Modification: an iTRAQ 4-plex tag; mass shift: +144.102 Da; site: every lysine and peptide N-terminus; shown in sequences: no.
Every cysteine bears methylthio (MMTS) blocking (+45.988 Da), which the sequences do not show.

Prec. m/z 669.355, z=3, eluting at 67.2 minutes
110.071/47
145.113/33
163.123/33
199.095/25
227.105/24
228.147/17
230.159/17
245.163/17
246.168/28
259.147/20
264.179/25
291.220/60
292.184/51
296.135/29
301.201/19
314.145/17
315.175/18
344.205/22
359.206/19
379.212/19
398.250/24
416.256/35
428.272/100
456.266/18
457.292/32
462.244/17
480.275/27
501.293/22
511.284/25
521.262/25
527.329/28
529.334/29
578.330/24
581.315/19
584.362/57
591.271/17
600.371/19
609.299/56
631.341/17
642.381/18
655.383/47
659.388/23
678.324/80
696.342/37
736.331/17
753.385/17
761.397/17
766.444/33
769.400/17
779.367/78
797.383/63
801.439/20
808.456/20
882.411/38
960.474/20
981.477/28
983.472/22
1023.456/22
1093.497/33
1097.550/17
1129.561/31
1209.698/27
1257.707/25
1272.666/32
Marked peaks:
| m/z | ion |
|---|---|
| 291.220 | y1 +K |
| 428.272 | y2 +H |
| 264.179 | y3²⁺ +V |
| 584.362 | y4 +G |
| 379.212 | b2 +FS |
| 609.299 | b4 +TE |
| 696.342 | b5 +S |
| 797.383 | b6 +T |
| 1023.456 | b8 +PE |
| 766.444 | y6-NH3 |
| 462.244 | b3-H2O |
| 678.324 | b5-H2O |
| 779.367 | b6-H2O |
| 110.071 | immonium H |
Peptide matches:
1. FSTESTPESLQAGVHK | very strong, 99%

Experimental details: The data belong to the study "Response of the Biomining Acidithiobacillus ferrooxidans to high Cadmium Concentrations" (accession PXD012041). Taxon: Acidithiobacillus ferrooxidans ATCC 53993. Sample conditions: strain: ATCC 53993; material: cells; itraq mix: control (114), adapted to 100 mM CdSO4 (115), 60 min shock in 75 mM CdSO4 (116). Digestion enzyme: trypsin. The instrument was TripleTOF 5600.